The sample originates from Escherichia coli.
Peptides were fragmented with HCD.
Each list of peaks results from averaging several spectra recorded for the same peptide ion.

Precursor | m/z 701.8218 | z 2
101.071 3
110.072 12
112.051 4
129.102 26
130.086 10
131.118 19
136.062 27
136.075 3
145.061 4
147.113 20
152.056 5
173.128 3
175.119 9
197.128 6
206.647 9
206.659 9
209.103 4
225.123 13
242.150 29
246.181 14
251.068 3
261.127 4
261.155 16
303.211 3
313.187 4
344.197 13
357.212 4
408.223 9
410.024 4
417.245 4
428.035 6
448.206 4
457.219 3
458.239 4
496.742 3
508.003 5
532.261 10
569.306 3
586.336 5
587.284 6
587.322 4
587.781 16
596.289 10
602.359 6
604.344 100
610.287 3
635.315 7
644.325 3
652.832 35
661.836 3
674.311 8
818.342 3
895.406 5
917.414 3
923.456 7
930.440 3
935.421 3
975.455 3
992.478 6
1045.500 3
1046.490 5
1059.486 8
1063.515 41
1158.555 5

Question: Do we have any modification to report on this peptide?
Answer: Yes: phosphorylation on S4.

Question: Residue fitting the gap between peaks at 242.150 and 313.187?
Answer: Observed 71.037, residue mass 71.037, matched to alanine (A).

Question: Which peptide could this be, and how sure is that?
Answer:
#1 IQAS[Phospho]GYGRDEVK, probability 0.99

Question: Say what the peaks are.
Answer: y10-H3PO4+ at 1063.515, parent-H3PO4++ at 652.832, b2+ at 242.150, y1-H2O+ at 129.102, y1+ at 147.113, y2+ at 246.181, b2-NH3+ at 225.123, y1-NH3+ at 130.086, y10-H3PO4++ at 532.261, y11-H3PO4++ at 596.289, b10-H3PO4+ at 1059.486, y8+ at 923.456, y9-H3PO4+ at 992.478, b11-H3PO4+ at 1158.555, b3+ at 313.187, y3-H2O+ at 357.212, y9-H3PO4++ at 496.742, b9-H3PO4+ at 930.440, Q immonium at 101.071, Y immonium at 136.075